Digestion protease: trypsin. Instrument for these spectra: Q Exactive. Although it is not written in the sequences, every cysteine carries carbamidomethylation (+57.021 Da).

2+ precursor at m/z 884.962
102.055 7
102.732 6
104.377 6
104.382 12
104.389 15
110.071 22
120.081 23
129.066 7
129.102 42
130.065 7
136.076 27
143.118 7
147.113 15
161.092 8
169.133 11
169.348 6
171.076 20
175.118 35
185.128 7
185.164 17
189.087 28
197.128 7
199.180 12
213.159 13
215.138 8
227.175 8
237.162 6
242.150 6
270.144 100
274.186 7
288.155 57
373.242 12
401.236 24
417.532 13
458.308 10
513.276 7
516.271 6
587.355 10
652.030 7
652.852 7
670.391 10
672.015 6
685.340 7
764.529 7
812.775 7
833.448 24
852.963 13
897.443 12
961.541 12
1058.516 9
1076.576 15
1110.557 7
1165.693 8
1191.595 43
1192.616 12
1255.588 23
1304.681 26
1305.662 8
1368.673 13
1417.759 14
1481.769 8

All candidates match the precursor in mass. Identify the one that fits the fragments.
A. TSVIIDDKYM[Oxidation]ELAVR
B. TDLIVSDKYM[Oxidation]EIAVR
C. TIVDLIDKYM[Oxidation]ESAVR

A, namely TSVIIDDKYM[Oxidation]ELAVR.

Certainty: 0.99
Peak assignments: immonium E at 102.055, immonium Y at 136.076, a(2) at 161.092, b(2)-18 at 171.076, y(1) at 175.118, int(LA) at 185.128, int(VI-28) at 185.164, b(2) at 189.087, int(II-28) at 199.180, int(VI) at 213.159, int(II) at 227.175, b(3)-18 at 270.144, y(2) at 274.186, b(3) at 288.155, a(4) at 373.242, b(4) at 401.236, y(4) at 458.308, y(8)^2 at 513.276, y(5) at 587.355, y(6)-64 at 670.391, y(7)-64 at 833.448, precursor-64^2 at 852.963, y(7) at 897.443, y(8)-64 at 961.541, y(9)-64 at 1076.576, y(10)-64 at 1191.595, y(10) at 1255.588, y(11)-64 at 1304.681, y(11) at 1368.673, y(12)-64 at 1417.759, y(12) at 1481.769